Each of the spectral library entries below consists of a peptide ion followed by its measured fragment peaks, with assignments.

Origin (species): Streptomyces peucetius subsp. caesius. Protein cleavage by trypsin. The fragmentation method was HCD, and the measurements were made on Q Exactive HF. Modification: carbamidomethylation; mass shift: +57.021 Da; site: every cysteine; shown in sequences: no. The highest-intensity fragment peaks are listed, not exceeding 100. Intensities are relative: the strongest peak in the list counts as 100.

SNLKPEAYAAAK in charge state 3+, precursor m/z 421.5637
mz 91.055 abund 14, mz 115.050 abund 17, mz 120.081 abund 8, mz 125.073 abund 5, mz 129.102 abund 100 (y1-H2O), mz 130.087 abund 19 (y1-NH3), mz 136.076 abund 75 (Imm-Y), mz 144.903 abund 6, mz 147.113 abund 29 (y1), mz 148.022 abund 5,
mz 155.118 abund 6, mz 157.060 abund 16, mz 158.138 abund 5, mz 167.046 abund 6, mz 174.087 abund 6 (a2), mz 183.113 abund 13, mz 185.055 abund 8 (b2-NH3), mz 199.108 abund 9 (int. PE-CO), mz 200.139 abund 11 (y2-H2O), mz 202.082 abund 23 (b2),
mz 207.113 abund 6 (int. AY-CO), mz 218.149 abund 21 (y2), mz 227.103 abund 18 (int. PE), mz 235.110 abund 8 (int. AY), mz 242.186 abund 7 (int. LK), mz 260.941 abund 6, mz 277.156 abund 7, mz 289.186 abund 13 (y3), mz 298.139 abund 15 (b3-NH3), mz 301.505 abund 21,
mz 306.147 abund 6 (int. AYA), mz 360.226 abund 29 (y4), mz 408.223 abund 7, mz 410.712 abund 9 (y8++), mz 426.233 abund 14 (b4-NH3), mz 473.338 abund 5, mz 474.756 abund 5 (y9++), mz 523.287 abund 11 (y5), mz 532.236 abund 6 (int. PEAYA), mz 594.321 abund 8 (y6),
mz 603.277 abund 8 (int. PEAYAA), mz 722.034 abund 5, mz 723.362 abund 8 (y7), mz 724.355 abund 7, mz 820.425 abund 34 (y8), mz 821.414 abund 11, mz 1304.546 abund 5
ID confidence: 99%

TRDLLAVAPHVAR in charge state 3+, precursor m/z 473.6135
mz 101.071 abund 9, mz 103.055 abund 6, mz 104.053 abund 6, mz 110.072 abund 28 (Imm-H), mz 115.087 abund 10, mz 120.081 abund 28, mz 129.103 abund 36, mz 136.076 abund 25, mz 141.102 abund 20, mz 143.118 abund 5,
mz 147.113 abund 5, mz 157.097 abund 61, mz 157.133 abund 6, mz 158.092 abund 7 (y1-NH3), mz 159.092 abund 21, mz 166.061 abund 11, mz 169.097 abund 12, mz 170.060 abund 5, mz 171.113 abund 7, mz 175.119 abund 56 (y1),
mz 177.103 abund 17, mz 183.150 abund 27, mz 185.093 abund 5, mz 185.165 abund 14, mz 187.088 abund 5, mz 187.144 abund 5, mz 200.102 abund 5, mz 205.100 abund 48, mz 207.124 abund 7, mz 209.141 abund 5,
mz 211.144 abund 8, mz 213.087 abund 5, mz 213.160 abund 8, mz 221.127 abund 5, mz 224.529 abund 15, mz 233.096 abund 10, mz 233.129 abund 11, mz 235.119 abund 34, mz 237.134 abund 13, mz 241.645 abund 62 (y4++),
mz 244.130 abund 5, mz 246.157 abund 17 (y2), mz 261.123 abund 9, mz 271.178 abund 5, mz 290.171 abund 49 (y5++), mz 301.505 abund 6, mz 318.179 abund 19, mz 321.701 abund 6, mz 328.200 abund 5 (y3-NH3), mz 334.187 abund 5 (int. PHV),
mz 345.225 abund 37 (y3), mz 373.182 abund 9 (b3), mz 389.212 abund 10, mz 400.229 abund 7, mz 405.225 abund 6 (int. VAPH), mz 420.750 abund 5 (b8++), mz 422.254 abund 5, mz 423.209 abund 5, mz 434.748 abund 28, mz 438.252 abund 9,
mz 451.233 abund 6, mz 455.261 abund 15, mz 458.274 abund 5 (a4), mz 475.261 abund 10, mz 482.283 abund 31 (y4), mz 486.266 abund 11 (b4), mz 502.296 abund 11, mz 530.305 abund 9, mz 532.285 abund 43, mz 533.299 abund 12,
mz 536.281 abund 7, mz 562.309 abund 8 (y5-NH3), mz 571.804 abund 8, mz 577.314 abund 5, mz 579.336 abund 100 (y5), mz 587.313 abund 9, mz 599.354 abund 22 (b5), mz 604.340 abund 8, mz 615.384 abund 16, mz 631.355 abund 32,
mz 640.338 abund 5, mz 642.398 abund 20, mz 650.372 abund 20 (y6), mz 658.353 abund 37, mz 670.390 abund 89 (b6), mz 677.373 abund 8, mz 685.330 abund 10, mz 709.363 abund 5, mz 741.469 abund 23, mz 744.428 abund 5,
mz 749.433 abund 8, mz 769.460 abund 41 (b7), mz 771.440 abund 17, mz 774.388 abund 5, mz 778.437 abund 12, mz 791.411 abund 12, mz 792.402 abund 6, mz 812.494 abund 16 (a8), mz 840.493 abund 19 (b8), mz 868.482 abund 13
ID confidence: 99%

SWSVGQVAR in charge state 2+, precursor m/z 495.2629
mz 70.066 abund 17, mz 72.081 abund 10 (Imm-V), mz 75.056 abund 2, mz 79.598 abund 4, mz 79.603 abund 2, mz 84.045 abund 5 (Imm-Q-NH3), mz 84.082 abund 5, mz 85.040 abund 3, mz 86.097 abund 27, mz 87.056 abund 2,
mz 90.682 abund 2, mz 98.097 abund 3, mz 100.951 abund 2, mz 101.072 abund 3 (Imm-Q), mz 101.925 abund 2, mz 104.968 abund 2, mz 110.072 abund 4, mz 112.087 abund 2 (Imm-R-NH3), mz 115.051 abund 27, mz 120.081 abund 5,
mz 129.103 abund 5, mz 130.065 abund 32, mz 130.600 abund 2, mz 132.081 abund 33, mz 132.091 abund 3, mz 136.076 abund 11, mz 141.103 abund 3, mz 143.118 abund 17, mz 157.110 abund 2 (y1-H2O), mz 158.094 abund 5 (y1-NH3),
mz 159.091 abund 15 (Imm-W), mz 159.113 abund 6, mz 169.097 abund 2, mz 170.060 abund 5, mz 175.119 abund 25 (y1), mz 176.666 abund 2, mz 179.093 abund 3, mz 182.046 abund 11, mz 183.092 abund 4, mz 185.072 abund 2,
mz 186.087 abund 4 (int. GQ), mz 187.087 abund 46, mz 187.106 abund 2, mz 224.736 abund 6, mz 226.083 abund 5, mz 229.097 abund 3, mz 229.131 abund 2 (y2-NH3), mz 230.129 abund 6, mz 232.141 abund 7, mz 235.144 abund 4,
mz 237.124 abund 4, mz 241.100 abund 3, mz 244.094 abund 5, mz 246.124 abund 81 (a2), mz 246.156 abund 6 (y2), mz 248.925 abund 2, mz 256.108 abund 2 (b2-H2O), mz 256.203 abund 4, mz 258.124 abund 6, mz 263.071 abund 3,
mz 265.120 abund 5, mz 274.119 abund 42 (b2), mz 285.156 abund 6 (int. VGQ), mz 301.507 abund 4, mz 312.177 abund 17, mz 339.155 abund 2, mz 340.347 abund 2, mz 343.139 abund 12 (b3-H2O), mz 345.225 abund 6 (y3), mz 361.152 abund 6 (b3),
mz 372.189 abund 3 (int. SVGQ), mz 418.204 abund 3, mz 473.282 abund 6 (y4), mz 530.305 abund 50 (y5), mz 599.832 abund 3, mz 600.333 abund 4, mz 600.835 abund 5, mz 629.373 abund 20 (y6), mz 632.300 abund 4, mz 633.295 abund 2,
mz 656.370 abund 6, mz 677.301 abund 6, mz 693.817 abund 2, mz 694.323 abund 4, mz 698.389 abund 2 (y7-H2O), mz 699.385 abund 3 (y7-NH3), mz 716.405 abund 100 (y7), mz 731.368 abund 5, mz 785.425 abund 2, mz 791.412 abund 2,
mz 842.454 abund 3
ID confidence: 99%

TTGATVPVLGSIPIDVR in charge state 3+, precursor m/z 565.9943
mz 120.081 abund 9, mz 129.103 abund 5, mz 130.087 abund 14, mz 136.075 abund 7, mz 143.118 abund 4 (int. LG-CO), mz 157.097 abund 3, mz 158.092 abund 5 (y1-NH3), mz 159.076 abund 3 (int. TG), mz 169.134 abund 18 (int. VP-CO), mz 171.113 abund 4 (int. LG),
mz 173.129 abund 6 (int. TV-CO), mz 175.105 abund 4 (a2), mz 175.121 abund 20 (y1), mz 178.010 abund 3, mz 183.149 abund 9 (int. IP-CO), mz 185.092 abund 3 (b2-H2O), mz 185.165 abund 4, mz 186.124 abund 3, mz 193.097 abund 3, mz 197.129 abund 13 (int. VP),
mz 201.124 abund 5 (int. TV), mz 203.103 abund 9 (b2), mz 211.144 abund 5 (int. IP), mz 212.102 abund 5 (int. TGA-H2O), mz 212.140 abund 4, mz 214.159 abund 3, mz 217.134 abund 14, mz 221.091 abund 7, mz 224.297 abund 11, mz 230.114 abund 5 (int. TGA),
mz 240.134 abund 9, mz 245.128 abund 6, mz 257.161 abund 4 (y2-NH3), mz 272.171 abund 5, mz 274.154 abund 6, mz 274.188 abund 100 (y2), mz 278.183 abund 5, mz 283.176 abund 3, mz 300.180 abund 15 (y5++), mz 301.507 abund 6,
mz 310.213 abund 8 (int. PVL), mz 311.171 abund 6, mz 313.151 abund 5 (b4-H2O), mz 314.670 abund 6, mz 323.172 abund 3, mz 326.172 abund 10 (int. PID), mz 367.236 abund 3 (int. PVLG), mz 389.214 abund 8 (y3), mz 396.191 abund 4, mz 402.224 abund 2,
mz 414.198 abund 5 (b5-H2O), mz 425.239 abund 3 (int. PIDV), mz 436.255 abund 5, mz 451.230 abund 3, mz 477.247 abund 4, mz 485.274 abund 3 (y4-NH3), mz 495.254 abund 14, mz 502.301 abund 4 (y4), mz 503.281 abund 3 (a6), mz 513.267 abund 20 (b6-H2O),
mz 531.280 abund 10 (b6), mz 555.363 abund 24, mz 582.323 abund 4 (y5-NH3), mz 599.353 abund 84 (y5), mz 610.317 abund 4 (b7-H2O), mz 628.324 abund 4 (b7), mz 668.363 abund 3, mz 691.374 abund 4, mz 702.423 abund 3, mz 709.384 abund 6 (b8-H2O),
mz 727.392 abund 7 (b8), mz 799.482 abund 41 (y7), mz 845.949 abund 3, mz 856.487 abund 23 (y8), mz 857.479 abund 7, mz 969.577 abund 12 (y9), mz 983.509 abund 3, mz 1165.687 abund 5 (y11)
ID confidence: 99%

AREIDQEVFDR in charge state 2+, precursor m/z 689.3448
mz 102.055 abund 6 (Imm-E), mz 110.071 abund 8, mz 112.087 abund 9 (Imm-R-NH3), mz 115.086 abund 9, mz 116.070 abund 7, mz 120.081 abund 14 (Imm-F), mz 129.102 abund 3, mz 136.075 abund 5, mz 143.081 abund 6, mz 143.118 abund 4,
mz 147.112 abund 3, mz 157.109 abund 4 (y1-H2O), mz 158.092 abund 10 (y1-NH3), mz 167.081 abund 3, mz 172.342 abund 3, mz 174.087 abund 3, mz 175.102 abund 6, mz 175.119 abund 100 (y1), mz 184.071 abund 7, mz 185.092 abund 8,
mz 186.087 abund 5, mz 197.128 abund 3, mz 199.180 abund 7, mz 202.082 abund 6, mz 208.107 abund 11, mz 209.091 abund 4, mz 211.119 abund 25 (b2-NH3), mz 213.086 abund 7, mz 225.726 abund 4, mz 225.748 abund 3,
mz 227.101 abund 6, mz 227.176 abund 3, mz 228.144 abund 8 (b2), mz 244.094 abund 3 (int. DQ), mz 255.107 abund 5, mz 263.107 abund 5, mz 263.139 abund 47, mz 270.110 abund 3, mz 273.118 abund 9 (y2-NH3), mz 286.140 abund 3,
mz 290.146 abund 5 (y2), mz 301.511 abund 5, mz 323.135 abund 4, mz 329.192 abund 4 (a3), mz 332.159 abund 4, mz 340.160 abund 17 (b3-NH3), mz 357.184 abund 6 (b3), mz 365.145 abund 5, mz 392.154 abund 11, mz 409.182 abund 10,
mz 410.164 abund 3, mz 420.185 abund 10 (y3-NH3), mz 427.191 abund 5, mz 437.211 abund 7 (y3), mz 470.269 abund 4 (b4), mz 491.261 abund 3, mz 513.315 abund 5, mz 524.242 abund 3, mz 527.326 abund 4, mz 536.282 abund 14 (y4),
mz 554.270 abund 4, mz 561.265 abund 3, mz 573.369 abund 4, mz 576.308 abund 6, mz 585.300 abund 48 (b5), mz 610.383 abund 4, mz 610.881 abund 6, mz 645.307 abund 4 (y10-NH3++), mz 658.919 abund 5, mz 665.322 abund 4 (y5),
mz 671.314 abund 37, mz 679.924 abund 4, mz 680.828 abund 8 (precursor-NH3++), mz 705.354 abund 6, mz 713.350 abund 5 (b6), mz 755.437 abund 5, mz 775.372 abund 5 (y6-H2O), mz 776.364 abund 10 (y6-NH3), mz 777.383 abund 5, mz 793.385 abund 35 (y6),
mz 814.401 abund 3 (a7), mz 842.402 abund 23 (b7), mz 891.377 abund 3 (y7-NH3), mz 908.407 abund 17 (y7), mz 913.464 abund 7, mz 923.445 abund 5 (b8-H2O), mz 941.460 abund 11 (b8), mz 943.470 abund 6, mz 944.452 abund 3, mz 981.525 abund 10,
mz 1010.482 abund 6, mz 1021.488 abund 9 (y8), mz 1061.502 abund 3, mz 1088.534 abund 5 (b9), mz 1107.532 abund 10, mz 1132.546 abund 4 (y9-H2O), mz 1150.538 abund 14 (y9), mz 1203.562 abund 28 (b10), mz 1205.564 abund 6, mz 1221.553 abund 4
ID confidence: 99%